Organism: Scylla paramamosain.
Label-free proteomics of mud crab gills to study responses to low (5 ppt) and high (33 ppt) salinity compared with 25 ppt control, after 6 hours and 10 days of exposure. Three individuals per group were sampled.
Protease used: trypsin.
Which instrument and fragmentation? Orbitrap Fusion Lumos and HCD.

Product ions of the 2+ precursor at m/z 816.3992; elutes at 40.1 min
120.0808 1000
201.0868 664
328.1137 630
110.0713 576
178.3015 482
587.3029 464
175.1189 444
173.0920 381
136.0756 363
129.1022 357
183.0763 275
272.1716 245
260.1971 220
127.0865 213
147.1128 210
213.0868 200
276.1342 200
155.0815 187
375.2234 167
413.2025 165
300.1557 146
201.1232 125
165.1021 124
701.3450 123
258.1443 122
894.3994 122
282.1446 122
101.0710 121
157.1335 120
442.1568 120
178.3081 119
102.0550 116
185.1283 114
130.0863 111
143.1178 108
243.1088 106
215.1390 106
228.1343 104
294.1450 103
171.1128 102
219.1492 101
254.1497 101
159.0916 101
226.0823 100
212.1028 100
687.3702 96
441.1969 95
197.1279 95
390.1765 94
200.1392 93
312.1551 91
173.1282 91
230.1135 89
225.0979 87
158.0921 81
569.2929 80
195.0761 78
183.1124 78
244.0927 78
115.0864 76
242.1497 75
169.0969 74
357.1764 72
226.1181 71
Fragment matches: 147.1128 is y1; 260.1971 is y2; 375.2234 is y3; 587.3029 is y5; 701.3450 is y6; 201.0868 is b2; 300.1557 is b3; 129.1022 is y1-H2O; 130.0863 is y1-NH3; 569.2929 is y5-H2O; 183.0763 is b2-H2O; 282.1446 is b3-H2O; 102.0550 is a1; 173.0920 is a2; 328.1137 is int PDD; 357.1764 is int NLE; 390.1765 is int FQN; 441.1969 is int PDDL; 442.1568 is int NPDD; 101.0710 is Imm-Q; 120.0808 is Imm-F
Interpretation: EAVFQNLENPDDLK, probability 99%
Share of listed intensity explained: 47%; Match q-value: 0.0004; Measured neutral mass: 1630.784 Da; Order not shown by the fragments: E1-A2, F4-E8, P10-D11